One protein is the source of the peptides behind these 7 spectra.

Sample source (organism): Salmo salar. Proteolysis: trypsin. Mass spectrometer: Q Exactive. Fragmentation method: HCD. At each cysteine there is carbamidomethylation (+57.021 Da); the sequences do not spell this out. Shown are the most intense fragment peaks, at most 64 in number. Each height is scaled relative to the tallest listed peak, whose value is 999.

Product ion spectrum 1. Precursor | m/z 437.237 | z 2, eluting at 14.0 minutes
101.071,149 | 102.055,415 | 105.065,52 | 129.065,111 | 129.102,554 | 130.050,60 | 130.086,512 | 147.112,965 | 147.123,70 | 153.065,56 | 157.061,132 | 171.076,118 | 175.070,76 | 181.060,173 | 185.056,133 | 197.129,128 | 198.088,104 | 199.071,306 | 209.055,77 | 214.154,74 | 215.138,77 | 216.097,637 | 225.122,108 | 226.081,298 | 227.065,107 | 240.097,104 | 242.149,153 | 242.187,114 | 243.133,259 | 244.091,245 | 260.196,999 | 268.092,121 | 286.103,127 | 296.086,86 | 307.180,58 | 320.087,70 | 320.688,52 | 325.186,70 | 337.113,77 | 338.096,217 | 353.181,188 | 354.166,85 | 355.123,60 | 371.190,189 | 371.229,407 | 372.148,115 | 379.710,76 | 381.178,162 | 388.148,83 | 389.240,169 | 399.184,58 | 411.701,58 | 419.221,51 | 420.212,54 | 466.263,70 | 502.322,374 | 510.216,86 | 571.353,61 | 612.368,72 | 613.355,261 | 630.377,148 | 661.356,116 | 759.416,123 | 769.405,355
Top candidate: NEQLEIK, probability 99%
Ion assignments:
- imm Q, 101.071
- imm E, 102.055
- y1-H2O, 129.102
- y1-NH3, 130.086
- y1, 147.112
- internal QL-CO, 214.154
- internal LE-CO, 215.138
- a2, 216.097
- internal LE-H2O, 225.122
- b2-H2O, 226.081
- b2-NH3, 227.065
- internal QL, 242.149
- y2-H2O, 242.187
- internal LE, 243.133
- b2, 244.091
- y2, 260.196
- y5-NH3++, 307.180
- internal EQL-H2O, 353.181
- b3-NH3, 355.123
- internal EQL, 371.190
- y3-H2O, 371.229
- b3, 372.148
- y3, 389.240
- y4, 502.322
- y5-H2O, 612.368
- y5-NH3, 613.355
- y5, 630.377
- y6, 759.416

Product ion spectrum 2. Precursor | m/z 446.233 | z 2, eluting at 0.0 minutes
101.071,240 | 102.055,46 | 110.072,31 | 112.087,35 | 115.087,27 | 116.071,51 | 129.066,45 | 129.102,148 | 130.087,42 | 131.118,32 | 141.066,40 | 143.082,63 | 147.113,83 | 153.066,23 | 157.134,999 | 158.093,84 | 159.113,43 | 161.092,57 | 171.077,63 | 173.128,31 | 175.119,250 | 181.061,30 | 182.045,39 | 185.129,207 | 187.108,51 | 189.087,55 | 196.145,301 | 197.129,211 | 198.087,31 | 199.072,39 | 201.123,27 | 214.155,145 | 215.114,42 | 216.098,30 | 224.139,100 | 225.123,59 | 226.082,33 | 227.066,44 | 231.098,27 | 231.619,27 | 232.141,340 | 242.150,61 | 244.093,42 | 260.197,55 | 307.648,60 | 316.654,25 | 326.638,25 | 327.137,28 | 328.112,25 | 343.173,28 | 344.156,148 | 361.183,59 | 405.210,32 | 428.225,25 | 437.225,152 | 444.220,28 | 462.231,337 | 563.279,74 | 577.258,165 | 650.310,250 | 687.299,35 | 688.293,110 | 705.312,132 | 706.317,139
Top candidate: QLSTGTER, probability 90%
Ion assignments:
- a1, 101.071
- imm E, 102.055
- imm R-NH3, 112.087
- y1-NH3, 158.093
- y1, 175.119
- a2, 214.155
- b2-H2O, 224.139
- b2-NH3, 225.123
- y4++, 231.619
- b2, 242.150
- y6-H2O++, 316.654
- y3, 405.210
- p-H2O++, 437.225
- y4-H2O, 444.220
- y4, 462.231
- y5, 563.279
- y6, 650.310

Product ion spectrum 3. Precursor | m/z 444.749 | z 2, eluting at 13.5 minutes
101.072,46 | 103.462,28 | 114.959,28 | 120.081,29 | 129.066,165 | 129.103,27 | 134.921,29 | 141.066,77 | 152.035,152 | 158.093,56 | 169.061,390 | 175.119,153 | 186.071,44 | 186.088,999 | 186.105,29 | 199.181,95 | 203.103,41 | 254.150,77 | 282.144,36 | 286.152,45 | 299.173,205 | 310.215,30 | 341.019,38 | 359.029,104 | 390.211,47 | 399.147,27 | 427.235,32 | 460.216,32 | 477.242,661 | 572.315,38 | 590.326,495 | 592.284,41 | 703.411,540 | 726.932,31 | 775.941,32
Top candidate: GQLISSQR, probability 99%
Ion assignments:
- imm Q, 101.072
- a2, 158.093
- b2-NH3, 169.061
- y1, 175.119
- b2, 186.088
- b3-NH3, 282.144
- y2-NH3, 286.152
- b3, 299.173
- y3, 390.211
- y4-NH3, 460.216
- y4, 477.242
- y5-H2O, 572.315
- y5, 590.326
- y6, 703.411

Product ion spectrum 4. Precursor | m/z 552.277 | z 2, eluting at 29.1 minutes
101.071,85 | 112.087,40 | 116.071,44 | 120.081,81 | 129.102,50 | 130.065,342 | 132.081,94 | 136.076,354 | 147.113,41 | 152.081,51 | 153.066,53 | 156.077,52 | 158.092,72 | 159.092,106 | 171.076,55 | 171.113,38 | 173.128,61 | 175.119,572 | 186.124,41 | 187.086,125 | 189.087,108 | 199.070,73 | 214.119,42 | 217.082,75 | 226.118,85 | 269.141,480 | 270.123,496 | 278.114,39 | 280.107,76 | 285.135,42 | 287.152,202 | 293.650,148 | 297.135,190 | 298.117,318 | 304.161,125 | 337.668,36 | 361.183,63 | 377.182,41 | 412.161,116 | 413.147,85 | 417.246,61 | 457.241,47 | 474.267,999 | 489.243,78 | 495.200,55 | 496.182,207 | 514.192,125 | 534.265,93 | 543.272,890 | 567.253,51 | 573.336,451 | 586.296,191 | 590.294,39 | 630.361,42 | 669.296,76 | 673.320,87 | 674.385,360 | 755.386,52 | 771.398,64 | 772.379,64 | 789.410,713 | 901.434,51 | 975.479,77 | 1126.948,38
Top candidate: QWDTVGLER, probability 99%
Ion assignments:
- a1, 101.071
- imm R-NH3, 112.087
- y1-NH3, 158.092
- imm W, 159.092
- internal GL, 171.113
- y1, 175.119
- internal DT-CO, 189.087
- internal DT-H2O, 199.070
- internal DT, 217.082
- a2, 287.152
- b2-H2O, 297.135
- b2-NH3, 298.117
- y2, 304.161
- b3-H2O, 412.161
- b3-NH3, 413.147
- y3, 417.246
- y4-NH3, 457.241
- y4, 474.267
- b4-NH3, 514.192
- p-H2O++, 543.272
- y5, 573.336
- b6-H2O, 669.296
- y6, 674.385
- y7-H2O, 771.398
- y7-NH3, 772.379
- y7, 789.410

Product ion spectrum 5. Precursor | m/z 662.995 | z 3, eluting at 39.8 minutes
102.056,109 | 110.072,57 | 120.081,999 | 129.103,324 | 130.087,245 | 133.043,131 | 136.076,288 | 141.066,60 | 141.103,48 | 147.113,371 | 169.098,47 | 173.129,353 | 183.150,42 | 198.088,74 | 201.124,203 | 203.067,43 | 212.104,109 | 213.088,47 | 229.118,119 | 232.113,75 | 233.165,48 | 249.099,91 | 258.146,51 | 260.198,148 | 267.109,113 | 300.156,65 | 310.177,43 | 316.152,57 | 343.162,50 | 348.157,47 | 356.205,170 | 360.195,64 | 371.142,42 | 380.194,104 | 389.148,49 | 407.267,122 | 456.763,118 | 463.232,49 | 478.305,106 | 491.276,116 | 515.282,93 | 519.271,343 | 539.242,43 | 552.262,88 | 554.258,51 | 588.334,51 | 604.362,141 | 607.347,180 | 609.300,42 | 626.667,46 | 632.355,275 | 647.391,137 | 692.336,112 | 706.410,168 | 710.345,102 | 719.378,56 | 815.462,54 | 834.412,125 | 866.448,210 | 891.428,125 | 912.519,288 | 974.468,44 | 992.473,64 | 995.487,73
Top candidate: RAQYISDGTECVEAFLK, probability 90%
Ion assignments:
- imm E, 102.056
- imm F, 120.081
- y1-H2O, 129.103
- y1-NH3, 130.087
- imm C(cam), 133.043
- imm Y, 136.076
- y1, 147.113
- internal IS-CO, 173.129
- internal IS, 201.124
- internal SD, 203.067
- internal VE, 229.118
- y2, 260.198
- internal VEA, 300.156
- internal ISD, 316.152
- internal EAF, 348.157
- b3, 356.205
- b6++, 360.195
- internal ECV-H2O, 371.142
- internal ECV, 389.148
- y3, 407.267
- y4, 478.305
- a4, 491.276
- b4, 519.271
- b10-H2O++, 552.262
- a5, 604.362
- y5, 607.347
- b5, 632.355
- y6, 706.410
- b6, 719.378
- b7, 834.412
- y7, 866.448
- b8, 891.428
- b9-H2O, 974.468
- b9, 992.473
- y8, 995.487

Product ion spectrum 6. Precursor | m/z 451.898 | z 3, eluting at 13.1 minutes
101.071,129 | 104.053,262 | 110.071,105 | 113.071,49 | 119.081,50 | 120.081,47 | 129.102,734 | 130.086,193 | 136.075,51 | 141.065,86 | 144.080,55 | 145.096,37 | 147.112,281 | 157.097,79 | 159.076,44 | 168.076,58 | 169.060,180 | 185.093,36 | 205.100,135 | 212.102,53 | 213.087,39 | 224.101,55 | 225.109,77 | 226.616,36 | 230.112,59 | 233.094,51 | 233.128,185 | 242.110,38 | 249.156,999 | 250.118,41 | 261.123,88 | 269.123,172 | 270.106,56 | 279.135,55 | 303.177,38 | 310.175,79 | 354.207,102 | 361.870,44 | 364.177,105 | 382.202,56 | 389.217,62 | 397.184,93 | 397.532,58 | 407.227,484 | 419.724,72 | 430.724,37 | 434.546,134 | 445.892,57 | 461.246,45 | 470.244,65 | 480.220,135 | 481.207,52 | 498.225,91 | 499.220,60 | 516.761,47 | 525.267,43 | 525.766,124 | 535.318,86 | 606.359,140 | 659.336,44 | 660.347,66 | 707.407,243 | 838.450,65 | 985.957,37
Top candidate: QGTQTMTAKPYK, probability 99%
Ion assignments:
- a1, 101.071
- imm M, 104.053
- y1-H2O, 129.102
- y1-NH3, 130.086
- imm Y, 136.075
- internal GT-H2O, 141.065
- y1, 147.112
- internal GT, 159.076
- b2-H2O, 168.076
- b2-NH3, 169.060
- internal TM-CO, 205.100
- internal TQ-H2O, 212.102
- internal TQ, 230.112
- internal TM, 233.094
- internal PY-CO, 233.128
- internal PY, 261.123
- b3-H2O, 269.123
- b3-NH3, 270.106
- y2, 310.175
- y6++, 354.207
- y3-H2O, 389.217
- b4-H2O, 397.184
- y3, 407.227
- y7++, 419.724
- p-H2O+++, 445.892
- y8-H2O++, 461.246
- b5-H2O, 498.225
- y9-NH3++, 525.766
- y4, 535.318
- y5, 606.359
- y6, 707.407
- y7, 838.450

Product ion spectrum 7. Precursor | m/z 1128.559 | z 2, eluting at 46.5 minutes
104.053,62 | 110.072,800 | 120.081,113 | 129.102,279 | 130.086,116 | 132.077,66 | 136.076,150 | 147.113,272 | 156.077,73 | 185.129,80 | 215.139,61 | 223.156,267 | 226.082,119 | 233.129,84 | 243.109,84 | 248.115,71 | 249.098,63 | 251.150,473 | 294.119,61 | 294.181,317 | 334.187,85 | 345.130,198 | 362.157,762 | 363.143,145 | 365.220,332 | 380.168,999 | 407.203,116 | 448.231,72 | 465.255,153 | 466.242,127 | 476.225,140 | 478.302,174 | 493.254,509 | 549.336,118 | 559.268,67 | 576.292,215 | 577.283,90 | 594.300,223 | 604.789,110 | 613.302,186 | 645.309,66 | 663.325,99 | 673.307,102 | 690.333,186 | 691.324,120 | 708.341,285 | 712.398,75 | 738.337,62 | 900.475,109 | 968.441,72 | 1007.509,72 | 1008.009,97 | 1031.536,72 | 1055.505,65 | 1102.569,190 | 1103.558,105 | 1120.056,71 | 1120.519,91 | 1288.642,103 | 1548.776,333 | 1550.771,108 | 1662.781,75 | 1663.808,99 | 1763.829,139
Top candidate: NQHLTNPYSVAMTSYALAFK, probability 99%
Ion assignments:
- imm M, 104.053
- imm H, 110.072
- imm F, 120.081
- y1-H2O, 129.102
- y1-NH3, 130.086
- imm Y, 136.076
- y1, 147.113
- internal AL, 185.129
- internal LT, 215.139
- internal HL-CO, 223.156
- b2-NH3, 226.082
- b2, 243.109
- internal HL, 251.150
- y2, 294.181
- b3-H2O, 362.157
- b3-NH3, 363.143
- y3, 365.220
- b3, 380.168
- a4, 465.255
- internal HLTN, 466.242
- b4-NH3, 476.225
- y4, 478.302
- b4, 493.254
- y5, 549.336
- b5-H2O, 576.292
- b5-NH3, 577.283
- b5, 594.300
- b11-NH3++, 604.789
- b11++, 613.302
- b6-H2O, 690.333
- b6-NH3, 691.324
- b6, 708.341
- y6, 712.398
- y8, 900.475
- b8, 968.441
- y18++, 1007.509
- y18++ isotope, 1008.009
- y9, 1031.536
- b9, 1055.505
- y10, 1102.569
- p-NH3++, 1120.056
- y12, 1288.642
- y14, 1548.776

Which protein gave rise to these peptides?
Complement C3 isoform X1 (LOC106564830, A0A1S3L7F1).